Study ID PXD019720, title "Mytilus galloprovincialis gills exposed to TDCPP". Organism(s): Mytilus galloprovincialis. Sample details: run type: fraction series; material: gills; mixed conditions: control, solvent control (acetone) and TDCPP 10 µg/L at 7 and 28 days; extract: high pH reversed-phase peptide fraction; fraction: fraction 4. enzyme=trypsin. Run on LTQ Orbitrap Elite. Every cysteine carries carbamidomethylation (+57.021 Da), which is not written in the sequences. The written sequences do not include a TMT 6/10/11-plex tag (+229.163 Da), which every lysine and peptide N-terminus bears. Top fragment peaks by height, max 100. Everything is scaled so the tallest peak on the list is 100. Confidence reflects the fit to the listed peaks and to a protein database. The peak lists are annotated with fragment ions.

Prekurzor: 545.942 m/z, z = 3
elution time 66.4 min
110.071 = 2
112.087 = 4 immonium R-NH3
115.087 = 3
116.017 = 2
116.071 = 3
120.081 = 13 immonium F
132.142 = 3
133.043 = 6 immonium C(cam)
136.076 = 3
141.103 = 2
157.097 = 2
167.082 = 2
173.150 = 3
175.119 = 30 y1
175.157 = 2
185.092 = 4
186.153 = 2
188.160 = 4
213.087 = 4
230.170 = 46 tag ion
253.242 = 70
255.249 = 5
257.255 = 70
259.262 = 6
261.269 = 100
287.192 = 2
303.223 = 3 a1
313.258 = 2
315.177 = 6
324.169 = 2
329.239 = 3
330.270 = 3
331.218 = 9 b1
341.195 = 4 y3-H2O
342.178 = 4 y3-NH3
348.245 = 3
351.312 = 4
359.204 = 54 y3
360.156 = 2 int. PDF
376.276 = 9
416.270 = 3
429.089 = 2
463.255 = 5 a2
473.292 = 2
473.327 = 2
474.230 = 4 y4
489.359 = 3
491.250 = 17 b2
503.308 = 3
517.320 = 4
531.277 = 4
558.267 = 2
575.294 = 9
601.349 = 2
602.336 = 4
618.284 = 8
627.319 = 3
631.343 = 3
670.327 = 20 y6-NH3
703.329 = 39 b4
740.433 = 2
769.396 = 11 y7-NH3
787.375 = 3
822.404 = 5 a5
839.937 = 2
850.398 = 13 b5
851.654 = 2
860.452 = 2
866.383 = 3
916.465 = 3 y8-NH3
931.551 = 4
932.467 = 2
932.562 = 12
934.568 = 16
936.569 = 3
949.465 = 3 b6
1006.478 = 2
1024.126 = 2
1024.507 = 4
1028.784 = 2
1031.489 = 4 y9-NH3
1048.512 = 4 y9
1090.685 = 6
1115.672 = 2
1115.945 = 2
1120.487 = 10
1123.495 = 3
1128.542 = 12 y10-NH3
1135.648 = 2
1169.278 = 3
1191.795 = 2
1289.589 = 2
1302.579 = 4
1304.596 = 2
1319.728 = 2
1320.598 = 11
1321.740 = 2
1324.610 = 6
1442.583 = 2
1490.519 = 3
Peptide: TCPDFVGRDPSR - 0.99
Modifications: only the fixed ones | Formula: C66[13C]4H111N20[15N]O22S | Theoretical neutral mass: 1634.8038 Da | Matched intensity: 39% | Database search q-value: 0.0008 | Order taken from the database: G7-R8, P10-S11